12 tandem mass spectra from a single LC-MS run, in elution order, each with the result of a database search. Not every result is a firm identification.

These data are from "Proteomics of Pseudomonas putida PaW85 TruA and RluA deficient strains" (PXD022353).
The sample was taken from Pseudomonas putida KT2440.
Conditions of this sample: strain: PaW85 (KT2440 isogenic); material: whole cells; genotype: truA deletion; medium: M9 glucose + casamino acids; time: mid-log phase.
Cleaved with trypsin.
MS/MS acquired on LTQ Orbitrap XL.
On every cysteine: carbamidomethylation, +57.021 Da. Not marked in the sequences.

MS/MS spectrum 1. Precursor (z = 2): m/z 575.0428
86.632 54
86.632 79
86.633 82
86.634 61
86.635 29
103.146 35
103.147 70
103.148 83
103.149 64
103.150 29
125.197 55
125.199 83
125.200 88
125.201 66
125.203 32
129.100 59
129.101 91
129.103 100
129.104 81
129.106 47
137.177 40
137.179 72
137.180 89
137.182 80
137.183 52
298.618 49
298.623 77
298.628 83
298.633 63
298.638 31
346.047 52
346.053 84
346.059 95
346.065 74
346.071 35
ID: unknown

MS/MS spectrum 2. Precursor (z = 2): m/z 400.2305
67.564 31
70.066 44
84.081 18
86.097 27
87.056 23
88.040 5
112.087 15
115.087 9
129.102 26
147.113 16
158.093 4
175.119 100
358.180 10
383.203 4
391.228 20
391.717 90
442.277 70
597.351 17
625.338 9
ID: no reliable match

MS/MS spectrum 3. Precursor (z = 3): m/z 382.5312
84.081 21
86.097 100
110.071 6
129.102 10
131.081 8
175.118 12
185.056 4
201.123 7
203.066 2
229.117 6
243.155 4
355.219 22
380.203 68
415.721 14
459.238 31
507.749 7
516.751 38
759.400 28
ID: LDGTVADIGER [60%]
Annotated peaks: 86.097 imm(L/I), 175.118 y1, 201.123 a2, 229.117 b2, 380.203 y7^2, 459.238 y9^2, 507.749 y10-H2O^2, 516.751 y10^2, 759.400 y7

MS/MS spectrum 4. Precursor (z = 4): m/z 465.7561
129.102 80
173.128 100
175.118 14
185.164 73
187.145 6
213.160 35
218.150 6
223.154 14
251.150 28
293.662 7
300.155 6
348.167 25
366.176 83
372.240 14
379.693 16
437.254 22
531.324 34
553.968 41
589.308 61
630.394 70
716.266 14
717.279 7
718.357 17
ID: unknown

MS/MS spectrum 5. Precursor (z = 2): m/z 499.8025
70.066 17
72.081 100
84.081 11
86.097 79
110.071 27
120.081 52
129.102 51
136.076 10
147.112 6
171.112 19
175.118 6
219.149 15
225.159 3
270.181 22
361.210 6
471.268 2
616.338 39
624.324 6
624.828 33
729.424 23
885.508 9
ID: IGVLGLNGAGK [90%]
Annotated peaks: 72.081 imm(V), 84.081 imm(K-NH3), 86.097 imm(L/I), 129.102 y1-H2O, 147.112 y1, 171.112 b2, 270.181 b3, 616.338 y7, 729.424 y8, 885.508 y10

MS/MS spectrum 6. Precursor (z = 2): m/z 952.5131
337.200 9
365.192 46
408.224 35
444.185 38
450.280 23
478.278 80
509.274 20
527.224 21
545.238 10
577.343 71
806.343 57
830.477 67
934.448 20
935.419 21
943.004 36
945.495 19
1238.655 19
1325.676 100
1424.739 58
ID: no reliable match

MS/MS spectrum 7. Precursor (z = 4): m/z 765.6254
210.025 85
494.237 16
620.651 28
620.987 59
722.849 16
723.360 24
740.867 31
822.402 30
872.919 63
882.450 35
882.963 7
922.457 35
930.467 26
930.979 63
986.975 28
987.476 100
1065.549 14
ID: no peptide assigned

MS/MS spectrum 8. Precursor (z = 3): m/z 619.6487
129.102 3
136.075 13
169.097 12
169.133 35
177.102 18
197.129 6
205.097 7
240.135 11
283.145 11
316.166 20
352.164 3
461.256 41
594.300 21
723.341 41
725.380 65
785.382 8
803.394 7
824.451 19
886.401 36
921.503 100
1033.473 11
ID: ENHIAASGGVPEAVAAAHR [60%]
Annotated peaks: 283.145 b5^2, 461.256 y9^2, 824.451 y8, 921.503 y9

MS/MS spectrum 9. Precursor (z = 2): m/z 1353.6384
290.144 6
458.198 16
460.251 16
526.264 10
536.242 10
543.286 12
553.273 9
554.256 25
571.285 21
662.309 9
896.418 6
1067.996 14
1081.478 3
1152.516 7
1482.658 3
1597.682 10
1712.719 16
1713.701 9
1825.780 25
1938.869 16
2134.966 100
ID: unassigned

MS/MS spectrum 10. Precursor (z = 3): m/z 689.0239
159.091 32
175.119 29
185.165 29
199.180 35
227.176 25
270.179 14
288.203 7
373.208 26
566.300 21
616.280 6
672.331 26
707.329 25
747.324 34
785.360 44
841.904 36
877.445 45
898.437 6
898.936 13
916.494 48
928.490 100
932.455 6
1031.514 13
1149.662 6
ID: VGLLICYDIEFPENARR [90%]
Annotated peaks: 175.119 y1, 270.179 b3, 566.300 y9^2, 785.360 y12^2, 841.904 y13^2, 898.437 y14^2

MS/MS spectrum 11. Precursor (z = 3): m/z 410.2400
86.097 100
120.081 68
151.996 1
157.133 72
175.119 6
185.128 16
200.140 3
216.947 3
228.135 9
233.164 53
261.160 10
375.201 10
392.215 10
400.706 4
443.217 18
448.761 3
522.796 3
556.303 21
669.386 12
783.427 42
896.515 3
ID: ALFINLLHMR selected as M+1 [90%]
Annotated peaks: 86.097 imm(L/I), 120.081 imm(F), 157.133 a2, 175.119 y1, 185.128 b2, 200.140 int(IN-CO), 228.135 int(IN), 233.164 int(LF-CO), 261.160 int(LF), 375.201 int(FIN), 392.215 y6^2, 443.217 y3, 448.761 y7^2, 556.303 y4, 669.386 y5, 783.427 y6, 896.515 y7

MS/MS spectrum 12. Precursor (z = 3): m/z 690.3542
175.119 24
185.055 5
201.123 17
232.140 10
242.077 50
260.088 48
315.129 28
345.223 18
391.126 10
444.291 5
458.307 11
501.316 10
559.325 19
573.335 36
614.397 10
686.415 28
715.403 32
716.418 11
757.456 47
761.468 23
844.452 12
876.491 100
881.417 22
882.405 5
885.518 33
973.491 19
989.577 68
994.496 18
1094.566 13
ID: no peptide assigned